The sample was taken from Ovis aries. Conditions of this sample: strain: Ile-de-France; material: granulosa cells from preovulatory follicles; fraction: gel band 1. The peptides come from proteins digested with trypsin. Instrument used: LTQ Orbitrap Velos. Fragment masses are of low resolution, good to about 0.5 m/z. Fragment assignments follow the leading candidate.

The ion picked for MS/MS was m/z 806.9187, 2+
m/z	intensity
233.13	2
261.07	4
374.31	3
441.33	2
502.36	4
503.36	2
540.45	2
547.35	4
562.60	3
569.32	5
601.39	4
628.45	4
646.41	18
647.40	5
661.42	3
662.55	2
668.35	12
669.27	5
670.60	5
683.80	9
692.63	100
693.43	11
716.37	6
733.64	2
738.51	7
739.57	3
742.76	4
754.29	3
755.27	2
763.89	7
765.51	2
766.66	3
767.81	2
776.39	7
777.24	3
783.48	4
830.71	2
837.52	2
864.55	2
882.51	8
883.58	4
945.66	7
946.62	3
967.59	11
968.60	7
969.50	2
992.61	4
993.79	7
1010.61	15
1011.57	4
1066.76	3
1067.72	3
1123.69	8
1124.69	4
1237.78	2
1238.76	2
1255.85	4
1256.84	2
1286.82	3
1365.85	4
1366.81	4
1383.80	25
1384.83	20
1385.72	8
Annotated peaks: 547.35 = y6 | 646.41 = y7 +V | 783.48 = y8 +D[Cation:Na] | 882.51 = y9 +V | 1010.61 = y10 +Q | 1286.82 = y12 +YI | 1383.80 = y13 +P | 692.63 = y13^2 | 830.71 = b7 | 967.59 = b8 +D[Cation:Na] | 1066.76 = b9 +V | 1237.78 = b12 +GGG | 628.45 = y7-H2O | 765.51 = y8-H2O | 864.55 = y9-H2O | 992.61 = y10-H2O | 1123.69 = y11 or b10 | 647.40 = y7+i | 883.58 = y9+i | 968.60 = b8+i | 1011.57 = y10+i | 1067.72 = b9+i | 1384.83 = y13+i
Peptide call: TKPYIQVDVGGGQTK with a sodium ion in place of a proton (+21.982 Da) (unlocalised), 0.90
Precursor neutral mass: 1611.823 Da